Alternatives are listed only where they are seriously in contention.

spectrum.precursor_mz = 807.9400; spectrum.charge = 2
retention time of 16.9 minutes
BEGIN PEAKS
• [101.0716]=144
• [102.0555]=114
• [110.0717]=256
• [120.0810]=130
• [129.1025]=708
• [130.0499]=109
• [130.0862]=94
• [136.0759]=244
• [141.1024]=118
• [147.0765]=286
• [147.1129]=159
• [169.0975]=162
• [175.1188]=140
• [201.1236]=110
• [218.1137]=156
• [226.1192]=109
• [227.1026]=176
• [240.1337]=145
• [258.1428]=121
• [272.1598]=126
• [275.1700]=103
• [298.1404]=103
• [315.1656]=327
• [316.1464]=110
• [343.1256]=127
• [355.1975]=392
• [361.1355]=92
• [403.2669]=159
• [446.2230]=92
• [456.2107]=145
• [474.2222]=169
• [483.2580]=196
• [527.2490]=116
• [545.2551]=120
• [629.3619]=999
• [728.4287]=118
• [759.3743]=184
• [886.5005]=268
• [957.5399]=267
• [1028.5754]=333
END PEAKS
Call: ISDTGLAAGTVPEKQK, 99%
Calculated mass: 1613.8625 Da; Precursor mass error: +1.9 ppm; Explained intensity: 65%; Cleavages seen: 10 of 15; Protein: Lysine-specific demethylase 3B (KDM3B, Q7LBC6); Organism: Homo sapiens; Observed mass: 1613.865 Da; Stretches of unproven order: I1-S2, D3-G5, G9-T10, P12-E13
Peak labels: 101.0716: imm Q | 102.0555: imm E | 129.1025: y1-H2O | 130.0862: y1-NH3 | 147.1129: y1 | 201.1236: b2 | 227.1026: PE internal | 258.1428: y2-NH3 | 272.1598: TGL internal | 275.1700: y2 | 298.1404: b3-H2O | 355.1975: PEK internal | 361.1355: SDTG internal | 403.2669: y3 | 446.2230: a5 | 456.2107: b5-H2O | 474.2222: b5 | 483.2580: PEKQ internal | 629.3619: y5 | 728.4287: y6 | 886.5005: y8 | 957.5399: y9 | 1028.5754: y10

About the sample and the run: Sample origin: Homo sapiens. Experimental condition: strain: ZR-75-1; material: cultured breast cancer cells; health: breast carcinoma cell line; method: label-free LC-MS/MS, Q Exactive. Proteins were cut into peptides with trypsin. The data were collected using HCD fragmentation.